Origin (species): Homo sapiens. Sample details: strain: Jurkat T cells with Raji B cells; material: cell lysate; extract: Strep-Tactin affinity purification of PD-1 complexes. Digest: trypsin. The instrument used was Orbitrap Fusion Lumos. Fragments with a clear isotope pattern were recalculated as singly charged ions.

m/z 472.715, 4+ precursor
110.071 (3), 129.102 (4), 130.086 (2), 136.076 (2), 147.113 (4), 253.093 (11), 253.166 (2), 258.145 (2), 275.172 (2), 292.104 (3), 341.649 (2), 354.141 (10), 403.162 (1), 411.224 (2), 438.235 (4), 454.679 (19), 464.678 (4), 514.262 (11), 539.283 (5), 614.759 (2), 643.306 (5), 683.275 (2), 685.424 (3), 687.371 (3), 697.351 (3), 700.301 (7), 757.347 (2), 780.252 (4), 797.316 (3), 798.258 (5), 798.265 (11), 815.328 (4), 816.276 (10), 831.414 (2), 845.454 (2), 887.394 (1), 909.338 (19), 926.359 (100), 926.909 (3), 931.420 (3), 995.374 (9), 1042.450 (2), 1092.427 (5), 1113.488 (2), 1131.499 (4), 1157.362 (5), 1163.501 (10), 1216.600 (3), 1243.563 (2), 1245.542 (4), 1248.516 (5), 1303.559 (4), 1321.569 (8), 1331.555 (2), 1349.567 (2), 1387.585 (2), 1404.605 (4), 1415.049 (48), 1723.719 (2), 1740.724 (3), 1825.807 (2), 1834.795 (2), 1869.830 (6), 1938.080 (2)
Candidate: LREDENAEPVGTTYQK with a calcium ion in place of two protons (+37.947 Da) (unlocalised)
Reliability: 90%
Interpreted peaks:
147.11: y1
275.17: y2
438.24: y3
539.28: y4
697.35: y6
1131.50: y10
1245.54: y11
514.26: b4
643.31: b5
757.35: b6
995.37: b8
1092.43: b9
1248.52: b11
1349.57: b12
129.10: y1-18
130.09: y1-17
258.15: y2-17
1042.45: y9-18
1113.49: y10-18
614.76: y11-17^2+
253.17: b2-17
1331.56: b12-18
1723.72: b15-18
1321.57: a12
136.08: immonium Y